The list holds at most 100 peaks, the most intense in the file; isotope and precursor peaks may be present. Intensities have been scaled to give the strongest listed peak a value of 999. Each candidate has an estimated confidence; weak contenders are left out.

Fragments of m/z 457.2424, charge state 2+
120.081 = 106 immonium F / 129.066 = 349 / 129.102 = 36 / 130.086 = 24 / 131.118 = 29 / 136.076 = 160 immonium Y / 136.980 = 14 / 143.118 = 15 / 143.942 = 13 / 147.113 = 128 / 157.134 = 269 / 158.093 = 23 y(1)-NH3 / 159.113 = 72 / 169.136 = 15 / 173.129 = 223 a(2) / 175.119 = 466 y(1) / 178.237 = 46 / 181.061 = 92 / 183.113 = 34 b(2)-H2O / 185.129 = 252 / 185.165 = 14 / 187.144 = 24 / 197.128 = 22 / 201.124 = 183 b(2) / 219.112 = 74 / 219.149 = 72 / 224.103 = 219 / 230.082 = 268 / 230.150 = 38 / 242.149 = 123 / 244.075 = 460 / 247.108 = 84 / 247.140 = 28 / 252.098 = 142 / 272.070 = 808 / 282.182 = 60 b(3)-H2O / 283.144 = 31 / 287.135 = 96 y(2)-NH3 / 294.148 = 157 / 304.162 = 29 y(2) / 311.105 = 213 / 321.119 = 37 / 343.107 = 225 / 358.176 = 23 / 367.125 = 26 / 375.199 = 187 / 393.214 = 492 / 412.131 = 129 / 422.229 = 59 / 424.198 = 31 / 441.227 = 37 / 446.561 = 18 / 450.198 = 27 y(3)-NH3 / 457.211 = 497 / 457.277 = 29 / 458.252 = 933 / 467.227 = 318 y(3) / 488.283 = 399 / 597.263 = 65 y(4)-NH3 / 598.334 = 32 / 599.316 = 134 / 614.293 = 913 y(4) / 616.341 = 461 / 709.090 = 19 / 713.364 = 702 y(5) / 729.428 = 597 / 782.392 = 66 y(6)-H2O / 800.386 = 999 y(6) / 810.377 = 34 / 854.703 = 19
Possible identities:
#1 LSVFYER, probability 60%
#2 ISVFYER, probability 40%

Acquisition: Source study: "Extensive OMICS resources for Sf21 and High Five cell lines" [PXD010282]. Species in the dataset: Spodoptera frugiperda and Trichoplusia ni. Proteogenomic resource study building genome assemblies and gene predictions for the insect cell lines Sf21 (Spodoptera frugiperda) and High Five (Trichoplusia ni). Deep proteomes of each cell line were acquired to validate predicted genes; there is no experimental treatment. Sample conditions: strain: High Five; material: cells; extract: tryptic peptides, high pH reversed-phase prefractionated; method: MaxQuant Andromeda peak list, HCD FTMS. Protease for the digest: trypsin. Fragments with a clear isotope pattern were recalculated as singly charged ions.